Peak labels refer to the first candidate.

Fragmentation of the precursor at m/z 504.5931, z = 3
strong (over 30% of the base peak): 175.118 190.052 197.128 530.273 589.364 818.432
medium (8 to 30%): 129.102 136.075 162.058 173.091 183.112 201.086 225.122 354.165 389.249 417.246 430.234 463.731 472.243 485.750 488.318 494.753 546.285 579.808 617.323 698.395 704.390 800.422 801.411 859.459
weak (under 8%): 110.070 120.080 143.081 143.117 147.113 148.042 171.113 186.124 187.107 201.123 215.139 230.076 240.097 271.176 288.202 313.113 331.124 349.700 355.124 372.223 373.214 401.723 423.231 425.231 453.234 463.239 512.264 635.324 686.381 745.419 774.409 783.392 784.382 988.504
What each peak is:
175.118  y1+
197.128  a2+
225.122  b2+
354.165  b3+
373.214  y6++
401.723  y7++
417.246  y3+
430.234  y8++
453.234  b4+
485.750  y9-H2O++
494.753  y9++
530.273  y10++
546.285  y4+
579.808  y11++
617.323  y5+
635.324  y12-H2O++
745.419  y6+
859.459  y8+
988.504  y9+
Top candidate: (pyro)-ELEVAEGGKAELER
Conf.: 70%
Neutral mass: 1510.757 Da

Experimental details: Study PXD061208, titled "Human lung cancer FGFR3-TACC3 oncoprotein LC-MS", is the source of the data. The sample is from Homo sapiens. RIPA lysis, anti-FLAG M2 bead immunoprecipitation, FASP trypsin digestion; nanoLC (C18, 60 min gradient) on Orbitrap Exploris 480 with FAIMS (-40/-60 V), DDA HCD, label-free. Recorded for this sample: strain: A549; material: cell lysate immunoprecipitate; genotype: FGFR3 overexpression; extract: anti-FLAG immunoprecipitation. The protease here was trypsin. Fragmentation: HCD; instrument: Orbitrap Exploris 480.